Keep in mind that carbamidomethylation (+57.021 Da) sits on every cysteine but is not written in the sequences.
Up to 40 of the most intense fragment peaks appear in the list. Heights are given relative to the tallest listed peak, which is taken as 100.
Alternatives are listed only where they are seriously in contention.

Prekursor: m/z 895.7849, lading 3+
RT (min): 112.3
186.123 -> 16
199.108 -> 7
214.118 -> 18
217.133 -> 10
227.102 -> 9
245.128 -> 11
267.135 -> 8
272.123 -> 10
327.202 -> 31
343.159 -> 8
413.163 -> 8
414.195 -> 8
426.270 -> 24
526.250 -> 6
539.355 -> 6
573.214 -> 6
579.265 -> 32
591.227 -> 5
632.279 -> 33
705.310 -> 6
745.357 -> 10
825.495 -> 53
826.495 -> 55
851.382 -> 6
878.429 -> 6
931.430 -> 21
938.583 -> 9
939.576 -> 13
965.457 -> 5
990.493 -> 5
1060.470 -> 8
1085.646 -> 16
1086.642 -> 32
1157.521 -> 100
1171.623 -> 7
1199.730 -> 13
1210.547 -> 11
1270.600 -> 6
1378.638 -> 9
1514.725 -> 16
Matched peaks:
y5: 632.279
y6 +L: 745.357
y8 +GE: 931.430
y9 +E: 1060.470
y10 +P: 1157.521
y10(2+): 579.265
y11 +L: 1270.600
y13 +PF: 1514.725
b2 +NV: 214.118
b3 +L: 327.202
b4 +V: 426.270
b5 +I: 539.355
b12: 1171.623
a2: 186.123
internal-TP: 199.108
internal-PF-CO: 217.133
internal-PE: 227.102
internal-PF: 245.128
internal-PEGE: 413.163
internal-SQTP: 414.195
internal-PEGEL: 526.250
Candidate: NVLVIGTTGSQTPFLPEGELPECAR
Assignment confidence: 0.90
Modified residues: only the fixed ones; Molecular formula: C117H189N31O39S; Calculated monoisotopic mass: 2684.3480 Da; Precursor error: -5.6 ppm; Intensity explained: 58%; Backbone bonds with an ion: 11 of 24

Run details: Species of origin: Cricetulus griseus. Sample conditions: strain: CHO-K1 (monoclonal antibody producing); material: cells; medium: SFM-II; treatment: 37 °C (no shift). Enzymatic digestion was performed using trypsin. The mass spectrometer used was Orbitrap Eclipse, with HCD as the fragmentation method.